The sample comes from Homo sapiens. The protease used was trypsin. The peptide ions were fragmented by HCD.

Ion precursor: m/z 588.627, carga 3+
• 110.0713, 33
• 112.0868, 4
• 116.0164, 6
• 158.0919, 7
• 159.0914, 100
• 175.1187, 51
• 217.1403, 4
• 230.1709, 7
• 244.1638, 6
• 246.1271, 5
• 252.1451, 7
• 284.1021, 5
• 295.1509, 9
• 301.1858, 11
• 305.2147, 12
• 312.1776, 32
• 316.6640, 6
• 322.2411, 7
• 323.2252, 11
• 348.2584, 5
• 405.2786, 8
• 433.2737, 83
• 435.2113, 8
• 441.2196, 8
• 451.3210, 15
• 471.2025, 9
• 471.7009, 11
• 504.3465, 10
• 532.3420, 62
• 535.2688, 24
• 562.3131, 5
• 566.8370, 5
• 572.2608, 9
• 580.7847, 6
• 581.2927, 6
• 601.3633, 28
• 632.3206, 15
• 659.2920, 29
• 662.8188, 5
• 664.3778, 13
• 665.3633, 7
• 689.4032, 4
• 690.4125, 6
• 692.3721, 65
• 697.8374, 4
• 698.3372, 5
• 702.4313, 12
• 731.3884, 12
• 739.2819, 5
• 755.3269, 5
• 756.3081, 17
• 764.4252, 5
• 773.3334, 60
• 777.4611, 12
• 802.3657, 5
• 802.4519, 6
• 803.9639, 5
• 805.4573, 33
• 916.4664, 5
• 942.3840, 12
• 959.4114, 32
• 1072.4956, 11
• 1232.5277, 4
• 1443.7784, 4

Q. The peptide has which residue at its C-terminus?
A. It is arginine (R).

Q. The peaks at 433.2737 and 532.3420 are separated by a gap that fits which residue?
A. The match is valine (V): gap 99.0683, residue mass 99.0684.

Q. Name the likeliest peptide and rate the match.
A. [TMTpro]-QVC[Carbamidomethyl]LWNSMEHR [secure, 99%]

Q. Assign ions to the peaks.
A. 175.1187 is y1; 312.1776 is y2; 441.2196 is y3; 572.2608 is y4; 659.2920 is y5; 773.3334 is y6; 959.4114 is y7; 1072.4956 is y8; 1232.5277 is y9; 433.2737 is b1; 532.3420 is b2; 692.3721 is b3; 805.4573 is b4; 158.0919 is y1-NH3; 295.1509 is y2-NH3; 755.3269 is y6-H2O; 756.3081 is y6-NH3; 942.3840 is y7-NH3; 471.2025 is y7-H2O 2+; 471.7009 is y7-NH3 2+; 405.2786 is a1; 504.3465 is a2; 664.3778 is a3; 777.4611 is a4; 110.0713 is imm H; 112.0868 is imm R-NH3; 159.0914 is imm W; 305.2147 is whole tag